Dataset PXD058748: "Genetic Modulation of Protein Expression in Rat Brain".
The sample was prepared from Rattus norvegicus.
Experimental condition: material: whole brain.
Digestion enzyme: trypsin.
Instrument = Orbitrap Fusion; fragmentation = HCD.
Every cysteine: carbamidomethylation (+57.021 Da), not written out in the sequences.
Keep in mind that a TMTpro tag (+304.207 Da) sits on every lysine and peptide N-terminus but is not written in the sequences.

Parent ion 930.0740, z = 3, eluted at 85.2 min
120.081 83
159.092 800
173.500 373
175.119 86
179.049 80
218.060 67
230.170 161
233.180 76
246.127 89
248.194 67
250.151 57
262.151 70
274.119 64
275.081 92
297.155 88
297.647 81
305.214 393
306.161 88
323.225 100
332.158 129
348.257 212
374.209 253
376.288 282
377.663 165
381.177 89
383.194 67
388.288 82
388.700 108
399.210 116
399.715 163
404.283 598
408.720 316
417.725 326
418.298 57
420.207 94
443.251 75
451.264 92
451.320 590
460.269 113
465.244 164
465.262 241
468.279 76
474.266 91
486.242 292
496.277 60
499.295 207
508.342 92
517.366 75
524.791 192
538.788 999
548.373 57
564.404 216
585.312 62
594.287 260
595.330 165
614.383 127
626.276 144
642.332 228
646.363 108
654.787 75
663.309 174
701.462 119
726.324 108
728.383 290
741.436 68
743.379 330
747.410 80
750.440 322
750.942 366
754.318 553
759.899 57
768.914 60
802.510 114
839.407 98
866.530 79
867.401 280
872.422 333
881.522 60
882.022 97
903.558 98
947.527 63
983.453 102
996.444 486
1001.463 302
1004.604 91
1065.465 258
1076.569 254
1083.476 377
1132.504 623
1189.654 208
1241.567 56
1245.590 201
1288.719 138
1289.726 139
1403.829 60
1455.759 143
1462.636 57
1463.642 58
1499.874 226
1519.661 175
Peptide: CECIESWGGCIMEETGVSHSR
Chance of being right: 99%
Other candidates: none close
Mods: only the fixed ones; Precursor mass error: -1.6 ppm; Share of listed intensity explained: 37%; Cleavages seen: 19 of 20; Stretches of unproven order: G9-C10
Peaks accounted for: y1 = 175.119 | y2 = 262.151 | y3 = 399.210 | y4 = 486.242 | y5 = 585.312 | y6 = 642.332 | y7 = 743.379 | y8 = 872.422 | y9 = 1001.463 | y10 = 1132.504 | y11 = 1245.590 | y13 = 1462.636 | y14 = 1519.661 | b1 = 465.244 | b2 = 594.287 | b3 = 754.318 | b4 = 867.401 | b5 = 996.444 | b6 = 1083.476 | y9-H2O = 983.453 | b6-H2O = 1065.465 | a3 = 726.324 | a4 = 839.407 | internal GGC = 275.081 | immonium W = 159.092 | intact tag = 305.214 | y13 13C = 1463.642